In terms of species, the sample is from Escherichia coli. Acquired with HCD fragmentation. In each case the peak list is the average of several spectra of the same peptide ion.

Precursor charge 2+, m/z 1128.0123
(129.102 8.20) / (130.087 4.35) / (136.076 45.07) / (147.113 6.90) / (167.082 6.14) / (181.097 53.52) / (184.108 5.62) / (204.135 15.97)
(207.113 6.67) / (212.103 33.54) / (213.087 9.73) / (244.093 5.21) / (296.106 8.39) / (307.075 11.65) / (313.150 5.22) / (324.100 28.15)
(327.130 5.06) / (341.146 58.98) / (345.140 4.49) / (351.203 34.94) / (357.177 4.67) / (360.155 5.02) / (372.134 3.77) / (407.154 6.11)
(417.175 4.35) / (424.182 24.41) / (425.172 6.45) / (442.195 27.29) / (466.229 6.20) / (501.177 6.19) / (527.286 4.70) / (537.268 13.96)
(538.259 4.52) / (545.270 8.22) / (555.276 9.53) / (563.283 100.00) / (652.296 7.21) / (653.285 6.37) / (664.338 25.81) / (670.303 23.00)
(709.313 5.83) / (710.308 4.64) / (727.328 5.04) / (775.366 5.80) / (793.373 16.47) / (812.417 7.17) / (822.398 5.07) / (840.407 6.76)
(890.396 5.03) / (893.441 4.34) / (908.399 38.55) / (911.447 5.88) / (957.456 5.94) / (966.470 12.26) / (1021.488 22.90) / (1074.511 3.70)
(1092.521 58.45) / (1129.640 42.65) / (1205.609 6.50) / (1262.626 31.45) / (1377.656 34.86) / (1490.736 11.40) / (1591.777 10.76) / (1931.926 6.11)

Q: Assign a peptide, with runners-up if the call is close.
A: YC[+57.0215]PNETIDGIAIDETPDFGK (99%)

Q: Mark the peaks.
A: 129.10 = y1-H2O, 130.09 = y1-NH3, 136.08 = immonium Y, 147.11 = y1, 184.11 = int. PN-CO, 204.14 = y2, 212.10 = int. PN, 213.09 = int. PD, 244.09 = int. NE, 296.11 = a2, 324.10 = b2, 327.13 = int. NET-H2O, 341.15 = int. PNE, 345.14 = int. NET, 351.20 = y3, 357.18 = int. DGIA, 360.16 = int. PDF, 372.13 = int. C[+57.0215]PN, 417.18 = int. PDFG, 442.20 = int. PNET, 466.23 = y4, 501.18 = int. C[+57.0215]PNE, 545.27 = y5-H2O, 555.28 = int. PNETI, 563.28 = y5, 670.30 = int. PNETID, 775.37 = y7-H2O, 793.37 = y7, 890.40 = y8-H2O, 908.40 = y8, 957.46 = y18-H2O^2+, 966.47 = y18^2+, 1021.49 = y9, 1074.51 = y10-H2O, 1092.52 = y10, 1205.61 = y11, 1262.63 = y12, 1377.66 = y13, 1490.74 = y14, 1591.78 = y15, 1931.93 = y18

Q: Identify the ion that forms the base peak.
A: The peak at m/z 563.283 is assigned to y5, which represents the last 5 residues (PDFGK), charge 1+.

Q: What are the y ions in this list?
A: y1, y2, y3, y4, y5, y7, y8, y9, y10, y11, y12, y13, y14, y15 and y18.